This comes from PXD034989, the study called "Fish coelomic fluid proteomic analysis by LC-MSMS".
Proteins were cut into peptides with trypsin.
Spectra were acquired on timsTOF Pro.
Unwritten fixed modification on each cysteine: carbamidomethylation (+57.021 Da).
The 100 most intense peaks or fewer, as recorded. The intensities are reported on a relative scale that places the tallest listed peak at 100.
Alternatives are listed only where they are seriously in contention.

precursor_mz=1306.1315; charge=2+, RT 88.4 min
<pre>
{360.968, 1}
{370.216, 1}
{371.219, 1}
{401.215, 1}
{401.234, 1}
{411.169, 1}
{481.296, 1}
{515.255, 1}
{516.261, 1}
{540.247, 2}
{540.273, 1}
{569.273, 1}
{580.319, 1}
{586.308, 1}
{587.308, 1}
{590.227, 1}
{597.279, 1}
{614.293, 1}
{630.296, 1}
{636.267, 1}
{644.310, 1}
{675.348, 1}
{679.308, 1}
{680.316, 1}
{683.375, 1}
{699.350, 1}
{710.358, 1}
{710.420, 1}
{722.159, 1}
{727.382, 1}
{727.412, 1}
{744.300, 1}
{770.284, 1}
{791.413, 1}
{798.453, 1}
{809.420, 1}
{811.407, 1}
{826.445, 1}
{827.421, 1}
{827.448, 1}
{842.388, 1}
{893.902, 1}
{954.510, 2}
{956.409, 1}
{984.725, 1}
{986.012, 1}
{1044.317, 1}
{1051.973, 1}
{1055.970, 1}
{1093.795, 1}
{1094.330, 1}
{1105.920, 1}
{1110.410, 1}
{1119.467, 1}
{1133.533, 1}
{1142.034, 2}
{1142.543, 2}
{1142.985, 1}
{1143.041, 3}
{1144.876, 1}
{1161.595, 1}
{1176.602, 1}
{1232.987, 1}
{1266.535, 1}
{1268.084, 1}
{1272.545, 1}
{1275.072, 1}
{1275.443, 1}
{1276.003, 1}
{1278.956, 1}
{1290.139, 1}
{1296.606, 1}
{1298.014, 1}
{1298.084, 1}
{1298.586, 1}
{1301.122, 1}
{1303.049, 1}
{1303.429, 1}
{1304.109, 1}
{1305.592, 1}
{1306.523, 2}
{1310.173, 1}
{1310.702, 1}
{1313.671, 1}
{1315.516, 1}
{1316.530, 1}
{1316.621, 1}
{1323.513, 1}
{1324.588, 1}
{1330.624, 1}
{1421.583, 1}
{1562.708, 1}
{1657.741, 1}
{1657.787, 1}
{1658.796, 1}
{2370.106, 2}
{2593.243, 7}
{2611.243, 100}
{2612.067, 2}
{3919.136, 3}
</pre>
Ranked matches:
* QISPMGLVQPAAAEVYDYYNPER (prob. 60%)
Neutral mass: 2610.248 Da
Ions assigned: 401.215 y3 | 515.255 y4 | 540.247 b5-17 | 597.279 b6-17 | 614.293 b6 | 710.358 b7-17 | 727.382 b7 | 798.453 a8 | 809.420 b8-17 | 826.445 b8 | 827.448 b8 M+1 | 954.510 b9 | 956.409 y7 | 1119.467 y8 | 1133.533 y20-17^2 | 1142.034 y20^2 | 1142.543 y20^2 M+1 | 1143.041 y20^2 M+2 | 1176.602 b12-17 | 1657.741 y14 | 2370.106 y21 | 2611.243 p